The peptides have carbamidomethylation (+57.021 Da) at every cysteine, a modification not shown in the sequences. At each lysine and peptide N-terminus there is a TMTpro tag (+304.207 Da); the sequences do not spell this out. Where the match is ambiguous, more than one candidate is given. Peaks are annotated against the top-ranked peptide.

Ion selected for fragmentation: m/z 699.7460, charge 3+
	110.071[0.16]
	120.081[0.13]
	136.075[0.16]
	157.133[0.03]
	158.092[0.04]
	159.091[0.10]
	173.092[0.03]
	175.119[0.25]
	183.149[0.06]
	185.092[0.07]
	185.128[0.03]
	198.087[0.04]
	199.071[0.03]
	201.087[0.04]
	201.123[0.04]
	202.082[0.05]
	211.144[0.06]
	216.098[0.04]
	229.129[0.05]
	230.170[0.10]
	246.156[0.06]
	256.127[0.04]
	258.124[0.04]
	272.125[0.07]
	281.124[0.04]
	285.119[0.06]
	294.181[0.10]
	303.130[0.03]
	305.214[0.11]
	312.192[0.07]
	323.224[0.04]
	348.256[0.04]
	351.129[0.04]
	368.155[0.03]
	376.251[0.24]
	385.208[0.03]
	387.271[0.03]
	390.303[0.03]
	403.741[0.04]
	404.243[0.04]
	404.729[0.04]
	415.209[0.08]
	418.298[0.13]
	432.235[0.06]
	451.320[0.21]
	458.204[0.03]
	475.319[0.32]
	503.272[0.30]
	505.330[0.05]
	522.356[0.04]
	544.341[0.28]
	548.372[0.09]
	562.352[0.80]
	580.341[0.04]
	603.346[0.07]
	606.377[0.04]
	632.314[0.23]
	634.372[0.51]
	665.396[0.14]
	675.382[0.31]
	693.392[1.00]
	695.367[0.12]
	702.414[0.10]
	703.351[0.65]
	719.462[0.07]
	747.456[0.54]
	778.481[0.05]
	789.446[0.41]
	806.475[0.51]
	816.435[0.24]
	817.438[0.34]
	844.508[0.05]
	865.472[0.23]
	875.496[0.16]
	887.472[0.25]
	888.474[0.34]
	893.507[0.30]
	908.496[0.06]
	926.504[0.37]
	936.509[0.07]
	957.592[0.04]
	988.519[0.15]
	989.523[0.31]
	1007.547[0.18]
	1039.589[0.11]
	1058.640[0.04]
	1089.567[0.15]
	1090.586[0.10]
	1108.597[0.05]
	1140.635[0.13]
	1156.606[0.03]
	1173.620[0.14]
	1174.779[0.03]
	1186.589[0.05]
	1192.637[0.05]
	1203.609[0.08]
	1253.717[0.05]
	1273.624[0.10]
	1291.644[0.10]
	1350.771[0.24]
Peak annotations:
ion	m/z
y1	175.119
y3	387.271
y5	603.346
y6	702.414
y7	789.446
y8	926.504
y9	1039.589
y10	1140.635
y11	1253.717
y12	1350.771
b1	418.298
b2	505.330
b3	634.372
b4	747.456
b5	844.508
b6	957.592
b7	1058.640
y1-NH3	158.092
y8-H2O	908.496
a1	390.303
a3	606.377
a4	719.462
int PLT-H2O	294.181
int PLT	312.192
imm H	110.071
intact tag	305.214
Putative peptide: LSEIPLTLHSVSELVR
Estimated confidence: confident
Formula: C88[13C]7H162N22[15N]2O28 | Calculated monoisotopic mass: 2096.2166 Da | Intensity explained: 26% | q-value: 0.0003 | Observed mass: 2096.216 Da | Order not shown by the fragments: S12-E13, L14-V15

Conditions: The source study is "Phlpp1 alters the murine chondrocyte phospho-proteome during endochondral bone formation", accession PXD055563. The specimen is from Mus musculus. The peptides come from proteins digested with trypsin. Mass spectrometer: Orbitrap Fusion Lumos.